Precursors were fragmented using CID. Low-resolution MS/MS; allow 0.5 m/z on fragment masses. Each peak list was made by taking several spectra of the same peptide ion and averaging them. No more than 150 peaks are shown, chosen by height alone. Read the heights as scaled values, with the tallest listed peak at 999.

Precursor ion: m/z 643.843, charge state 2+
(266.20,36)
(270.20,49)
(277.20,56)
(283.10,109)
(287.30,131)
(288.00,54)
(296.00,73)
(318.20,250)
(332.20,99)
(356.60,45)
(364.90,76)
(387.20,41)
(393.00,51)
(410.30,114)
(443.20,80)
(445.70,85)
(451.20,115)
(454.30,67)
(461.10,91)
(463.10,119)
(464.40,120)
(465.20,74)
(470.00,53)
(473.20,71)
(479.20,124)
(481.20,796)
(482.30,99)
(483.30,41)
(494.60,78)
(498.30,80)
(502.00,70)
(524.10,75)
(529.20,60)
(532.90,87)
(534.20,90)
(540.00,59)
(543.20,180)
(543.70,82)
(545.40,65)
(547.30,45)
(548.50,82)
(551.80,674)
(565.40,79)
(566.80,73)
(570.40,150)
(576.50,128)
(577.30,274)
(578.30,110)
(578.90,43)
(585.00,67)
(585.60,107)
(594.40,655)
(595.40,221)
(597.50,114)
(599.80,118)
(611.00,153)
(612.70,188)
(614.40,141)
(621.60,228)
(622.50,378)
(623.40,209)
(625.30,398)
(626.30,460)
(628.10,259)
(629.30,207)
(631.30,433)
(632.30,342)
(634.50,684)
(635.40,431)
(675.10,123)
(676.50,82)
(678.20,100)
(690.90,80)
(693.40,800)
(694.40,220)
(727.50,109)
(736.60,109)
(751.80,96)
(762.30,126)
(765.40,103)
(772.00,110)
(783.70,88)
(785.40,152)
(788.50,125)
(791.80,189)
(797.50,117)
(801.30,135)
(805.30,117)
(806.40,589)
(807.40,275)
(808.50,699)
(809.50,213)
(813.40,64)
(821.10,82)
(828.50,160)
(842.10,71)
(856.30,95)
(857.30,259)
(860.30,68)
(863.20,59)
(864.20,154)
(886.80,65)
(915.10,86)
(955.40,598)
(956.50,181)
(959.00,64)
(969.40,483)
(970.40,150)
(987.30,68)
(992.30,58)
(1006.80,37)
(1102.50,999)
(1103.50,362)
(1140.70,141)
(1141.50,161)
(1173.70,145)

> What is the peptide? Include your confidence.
{"LAFFDVLYGNK": 0.99}

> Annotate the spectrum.
y3+ 318.20
y4+ 481.20
y5+ 594.40
y6+ 693.40
y7+ 808.50
y8+ 955.40
y9+ 1102.50
y9++ 551.80
y10+ 1173.70
b3+ 332.20
b4+ 479.20
b7+ 806.40
b8+ 969.40
b10+ 1140.70
b7-H2O+ 788.50
a4+ 451.20
p-H2O++ 634.50
y4+ 13C 482.30
y5+ 13C 595.40
y6+ 13C 694.40
b7+ 13C 807.40
y7+ 13C 809.50
y8+ 13C 956.50
b8+ 13C 970.40
y9+ 13C 1103.50

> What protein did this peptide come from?
Lysine--tRNA ligase, mitochondrial (msk1, O74858), residues 100 to 110.

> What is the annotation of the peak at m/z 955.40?
Peak at m/z 955.40, assigned y8+: the last 8 residues (FDVLYGNK), charge 1+.

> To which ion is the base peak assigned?
That peak, m/z 1102.50, is y9+: the last 9 residues (FFDVLYGNK), charge 1+.